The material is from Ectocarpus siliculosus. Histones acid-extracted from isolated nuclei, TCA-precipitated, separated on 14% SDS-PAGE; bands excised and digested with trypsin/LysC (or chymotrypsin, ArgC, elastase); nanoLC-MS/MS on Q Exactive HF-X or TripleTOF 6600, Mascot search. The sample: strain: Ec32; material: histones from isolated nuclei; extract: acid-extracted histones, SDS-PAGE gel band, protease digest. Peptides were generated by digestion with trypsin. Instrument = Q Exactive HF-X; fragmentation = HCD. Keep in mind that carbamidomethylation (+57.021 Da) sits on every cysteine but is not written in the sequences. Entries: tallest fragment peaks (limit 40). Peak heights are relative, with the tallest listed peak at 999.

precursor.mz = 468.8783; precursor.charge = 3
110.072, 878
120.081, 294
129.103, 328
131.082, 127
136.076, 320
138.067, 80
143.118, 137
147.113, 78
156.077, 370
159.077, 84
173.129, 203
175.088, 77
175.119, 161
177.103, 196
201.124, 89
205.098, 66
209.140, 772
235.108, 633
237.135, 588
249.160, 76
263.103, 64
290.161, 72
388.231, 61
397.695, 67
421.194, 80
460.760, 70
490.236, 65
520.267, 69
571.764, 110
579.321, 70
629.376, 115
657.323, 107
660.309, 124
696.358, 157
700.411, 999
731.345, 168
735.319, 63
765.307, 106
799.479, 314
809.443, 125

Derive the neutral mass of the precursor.
That works out to 1403.613 Da: (m/z − 1.00728) × 3.

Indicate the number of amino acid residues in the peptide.
Residue count: 12.

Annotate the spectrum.
immonium H 110.072
immonium F 120.081
immonium Y 136.076
y1-H2O+ 138.067
y1+ 156.077
a2+ 235.108
b2+ 263.103
y7++ 397.695
y4+ 421.194
y9++ 490.236
y5+ 520.267
y10++ 571.764
y6+ 657.323

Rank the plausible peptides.
DFYNAHHVGAHH
Posterior probability: 0.99
Likely co-fragmented peptide: HVAQLAAAR/2 at m/z 468.77, with y1+ 175.119, b2+ 237.135, y4+ 388.231, y6+ 629.376, y7+ 700.411, y8+ 799.479